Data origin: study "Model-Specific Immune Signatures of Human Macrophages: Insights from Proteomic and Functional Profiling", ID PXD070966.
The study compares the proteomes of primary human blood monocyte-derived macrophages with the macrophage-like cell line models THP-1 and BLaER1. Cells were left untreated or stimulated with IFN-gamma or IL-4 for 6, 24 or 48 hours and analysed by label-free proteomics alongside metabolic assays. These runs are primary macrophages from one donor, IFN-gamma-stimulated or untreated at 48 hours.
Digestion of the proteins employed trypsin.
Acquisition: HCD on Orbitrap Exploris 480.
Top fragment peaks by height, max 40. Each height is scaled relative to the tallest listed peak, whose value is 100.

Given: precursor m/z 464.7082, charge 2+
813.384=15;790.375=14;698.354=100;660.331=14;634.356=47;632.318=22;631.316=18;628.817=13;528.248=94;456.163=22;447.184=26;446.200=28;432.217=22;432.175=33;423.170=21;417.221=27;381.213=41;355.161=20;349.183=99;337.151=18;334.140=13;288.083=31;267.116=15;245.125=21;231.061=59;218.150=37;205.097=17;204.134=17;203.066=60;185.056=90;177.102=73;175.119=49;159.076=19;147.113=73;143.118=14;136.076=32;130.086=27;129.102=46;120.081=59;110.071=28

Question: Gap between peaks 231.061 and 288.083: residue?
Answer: For a gap of 57.022, the match is glycine (G), with residue mass 57.021.

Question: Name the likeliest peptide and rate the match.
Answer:
1. DDGIM[+15.9949]YAK - 99%

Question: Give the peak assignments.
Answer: 129.102 y1-H2O, 130.086 y1-NH3, 136.076 Imm-Y, 147.113 y1, 203.066 a2, 218.150 y2, 231.061 b2, 288.083 b3, 381.213 y3, 528.248 y4, 634.356 y6-CH4SO, 698.354 y6, 813.384 y7

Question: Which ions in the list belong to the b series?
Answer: b2 and b3.

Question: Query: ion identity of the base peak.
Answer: Peak at m/z 698.354, assigned y6: the last 6 residues (GIMYAK), charge 1+.

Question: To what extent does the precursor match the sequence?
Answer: m/z (calc) = 464.7077; error = +1.1 ppm.